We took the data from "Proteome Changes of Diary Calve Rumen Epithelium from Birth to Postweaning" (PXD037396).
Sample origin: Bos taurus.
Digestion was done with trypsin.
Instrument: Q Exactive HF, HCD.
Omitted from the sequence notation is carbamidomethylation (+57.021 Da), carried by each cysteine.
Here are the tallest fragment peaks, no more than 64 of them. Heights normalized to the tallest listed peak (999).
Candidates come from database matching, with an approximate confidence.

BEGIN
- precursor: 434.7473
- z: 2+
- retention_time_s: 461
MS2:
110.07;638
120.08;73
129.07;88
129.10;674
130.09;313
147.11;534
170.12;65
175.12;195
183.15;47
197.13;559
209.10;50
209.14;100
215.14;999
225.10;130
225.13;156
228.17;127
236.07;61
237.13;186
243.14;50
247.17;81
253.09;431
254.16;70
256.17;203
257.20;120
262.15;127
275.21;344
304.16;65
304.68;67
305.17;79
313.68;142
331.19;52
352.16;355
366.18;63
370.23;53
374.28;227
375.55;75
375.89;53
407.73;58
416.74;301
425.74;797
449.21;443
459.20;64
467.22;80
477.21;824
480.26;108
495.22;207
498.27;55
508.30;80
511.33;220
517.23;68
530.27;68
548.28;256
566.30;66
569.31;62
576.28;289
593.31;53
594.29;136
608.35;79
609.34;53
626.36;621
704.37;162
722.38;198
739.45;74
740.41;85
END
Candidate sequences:
#1 EIDHVKK (75%)
#2 ELDHVKK (20%)
Observed mass: 867.480 Da
Assigned peaks, taking the likeliest candidate:
147.11	y1
275.21	y2
374.28	y3
511.33	y4
256.17	y4²⁺
626.36	y5
313.68	y5²⁺
739.45	y6
370.23	y6²⁺
243.14	b2
495.22	b4
594.29	b5
722.38	b6
129.10	y1-H2O
130.09	y1-NH3
257.20	y2-H2O
608.35	y5-H2O
609.34	y5-NH3
304.68	y5-H2O²⁺
305.17	y5-NH3²⁺
225.13	b2-H2O
477.21	b4-H2O
576.28	b5-H2O
704.37	b6-H2O
215.14	a2
467.22	a4
566.30	a5
425.74	prec-H2O²⁺
209.14	int HV-CO
225.10	int DH-CO
228.17	int VK
237.13	int HV
253.09	int DH
352.16	int DHV
366.18	int IDH
480.26	int DHVK
110.07	H immonium